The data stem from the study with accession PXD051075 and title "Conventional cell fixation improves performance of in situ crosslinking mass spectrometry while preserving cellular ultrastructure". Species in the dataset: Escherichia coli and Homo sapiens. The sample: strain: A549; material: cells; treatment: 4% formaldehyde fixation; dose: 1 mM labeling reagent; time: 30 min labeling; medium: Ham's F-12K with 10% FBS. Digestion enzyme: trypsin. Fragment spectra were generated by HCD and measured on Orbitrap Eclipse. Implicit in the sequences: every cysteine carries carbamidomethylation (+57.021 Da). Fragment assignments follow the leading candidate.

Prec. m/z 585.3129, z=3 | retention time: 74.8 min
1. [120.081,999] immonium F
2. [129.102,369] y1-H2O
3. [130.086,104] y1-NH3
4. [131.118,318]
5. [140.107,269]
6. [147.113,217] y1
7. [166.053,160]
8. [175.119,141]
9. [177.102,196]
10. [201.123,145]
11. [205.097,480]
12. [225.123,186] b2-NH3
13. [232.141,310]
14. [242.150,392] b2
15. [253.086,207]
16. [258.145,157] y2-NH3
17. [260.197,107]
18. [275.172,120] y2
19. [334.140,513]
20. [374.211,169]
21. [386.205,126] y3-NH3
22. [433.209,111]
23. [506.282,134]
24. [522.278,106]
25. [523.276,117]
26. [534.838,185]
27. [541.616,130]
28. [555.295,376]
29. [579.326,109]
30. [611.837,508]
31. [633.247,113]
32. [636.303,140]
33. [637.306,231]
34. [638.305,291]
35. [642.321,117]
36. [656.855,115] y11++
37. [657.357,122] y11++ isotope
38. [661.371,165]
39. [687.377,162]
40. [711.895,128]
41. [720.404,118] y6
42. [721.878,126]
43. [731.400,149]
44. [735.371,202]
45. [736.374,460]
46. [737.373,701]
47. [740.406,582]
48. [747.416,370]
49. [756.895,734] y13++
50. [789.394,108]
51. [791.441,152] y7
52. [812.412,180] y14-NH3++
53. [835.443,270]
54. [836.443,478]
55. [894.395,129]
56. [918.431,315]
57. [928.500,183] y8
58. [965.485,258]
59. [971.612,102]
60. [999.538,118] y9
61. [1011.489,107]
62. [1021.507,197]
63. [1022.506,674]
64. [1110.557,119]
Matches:
1. LQAEEK(prop)AHAFAVQQK: 90%
Monoisotopic mass: 1752.9159 Da
Precursor error: +0.6 ppm
Bonds covered: 8 of 14
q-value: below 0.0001
Protein: Plectin (PLEC, Q15149)
Location: 2184-2198